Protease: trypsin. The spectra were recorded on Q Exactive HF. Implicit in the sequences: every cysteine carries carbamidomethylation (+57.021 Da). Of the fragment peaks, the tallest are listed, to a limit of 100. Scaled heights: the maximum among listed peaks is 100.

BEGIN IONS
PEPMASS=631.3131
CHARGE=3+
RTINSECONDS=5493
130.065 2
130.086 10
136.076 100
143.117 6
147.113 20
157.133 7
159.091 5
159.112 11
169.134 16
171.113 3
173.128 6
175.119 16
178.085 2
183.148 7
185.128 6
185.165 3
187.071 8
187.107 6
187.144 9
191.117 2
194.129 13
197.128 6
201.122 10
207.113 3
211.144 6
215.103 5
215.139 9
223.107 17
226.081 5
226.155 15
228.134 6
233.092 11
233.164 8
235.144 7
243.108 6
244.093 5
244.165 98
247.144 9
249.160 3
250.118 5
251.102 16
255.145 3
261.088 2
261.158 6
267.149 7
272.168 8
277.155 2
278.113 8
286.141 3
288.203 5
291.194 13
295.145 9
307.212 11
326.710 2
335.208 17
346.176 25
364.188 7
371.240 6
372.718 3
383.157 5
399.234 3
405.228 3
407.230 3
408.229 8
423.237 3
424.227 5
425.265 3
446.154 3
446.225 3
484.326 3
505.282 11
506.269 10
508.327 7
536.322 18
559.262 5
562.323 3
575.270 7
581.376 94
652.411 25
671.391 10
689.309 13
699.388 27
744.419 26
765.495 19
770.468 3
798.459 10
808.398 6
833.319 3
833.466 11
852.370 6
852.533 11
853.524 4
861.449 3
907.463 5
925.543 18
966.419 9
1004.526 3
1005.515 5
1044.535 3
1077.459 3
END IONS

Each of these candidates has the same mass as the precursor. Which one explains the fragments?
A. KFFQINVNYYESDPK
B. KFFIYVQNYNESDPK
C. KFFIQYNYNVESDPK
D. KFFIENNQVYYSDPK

Choose B, KFFIYVQNYNESDPK.

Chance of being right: 0.99
Ions assigned: 130.086 y1-NH3, 136.076 immonium Y, 147.113 y1, 215.103 y4-NH3++, 226.155 y2-H2O, 244.165 y2, 405.228 b3-H2O, 408.229 int. FFI, 423.237 b3, 446.154 int. NESD, 446.225 y4, 508.327 a4, 536.322 b4, 575.270 y5, 671.391 a5, 689.309 y6, 699.388 b5, 798.459 b6, 852.370 y7, 966.419 y8, 1077.459 y9-NH3